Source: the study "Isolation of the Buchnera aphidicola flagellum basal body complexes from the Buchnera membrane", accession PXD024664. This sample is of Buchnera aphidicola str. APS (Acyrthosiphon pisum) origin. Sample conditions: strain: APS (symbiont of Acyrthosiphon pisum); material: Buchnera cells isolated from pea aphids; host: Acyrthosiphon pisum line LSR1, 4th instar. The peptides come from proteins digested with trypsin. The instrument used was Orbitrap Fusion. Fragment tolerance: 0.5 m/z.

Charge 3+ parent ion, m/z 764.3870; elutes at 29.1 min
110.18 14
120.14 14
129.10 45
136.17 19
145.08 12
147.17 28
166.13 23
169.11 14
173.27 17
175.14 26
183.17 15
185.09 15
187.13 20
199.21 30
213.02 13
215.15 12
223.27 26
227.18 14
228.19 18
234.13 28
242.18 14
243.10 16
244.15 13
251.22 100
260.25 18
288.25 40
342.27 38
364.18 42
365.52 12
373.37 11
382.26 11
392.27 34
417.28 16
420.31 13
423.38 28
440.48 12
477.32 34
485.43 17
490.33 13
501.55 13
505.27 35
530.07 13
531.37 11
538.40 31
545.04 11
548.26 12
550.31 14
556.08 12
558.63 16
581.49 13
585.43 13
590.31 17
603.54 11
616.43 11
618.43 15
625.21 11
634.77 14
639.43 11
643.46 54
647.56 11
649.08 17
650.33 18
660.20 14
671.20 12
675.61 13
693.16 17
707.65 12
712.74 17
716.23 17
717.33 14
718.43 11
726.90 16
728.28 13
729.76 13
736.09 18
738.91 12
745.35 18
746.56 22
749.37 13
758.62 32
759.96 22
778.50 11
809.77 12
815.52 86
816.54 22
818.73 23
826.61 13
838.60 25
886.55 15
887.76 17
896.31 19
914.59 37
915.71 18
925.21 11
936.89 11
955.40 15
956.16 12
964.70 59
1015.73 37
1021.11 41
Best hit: LHIHDEKNEC(+57.02)TVGDLIEIR
Reliability: 95%
Mods: carbamidomethylation on C10; Chemical formula: C97H159N29O33S; Precursor error: +0.7 ppm; Intensity explained: 30%; Protein match: Small ribosomal subunit protein uS17 (rpsQ, P57582); Location: 43-61; Order not fixed by the main ion series: L1-H2, H4-D5, K7-C10, G13-D14
Explained peaks: 175.14 y1 +R; 288.25 y2 +I; 417.28 y3 +E; 643.46 y5 +LI; 815.52 y7 +GD; 914.59 y8 +V; 1015.73 y9 +T; 838.60 y14++; 964.70 y16++ +HD; 1021.11 y17++ +I; 251.22 b2 +LH; 616.43 b5 +IHD; 745.35 b6 +E; 738.91 b12++; 110.18 imm H; 816.54 y7 13C; 915.71 y8 13C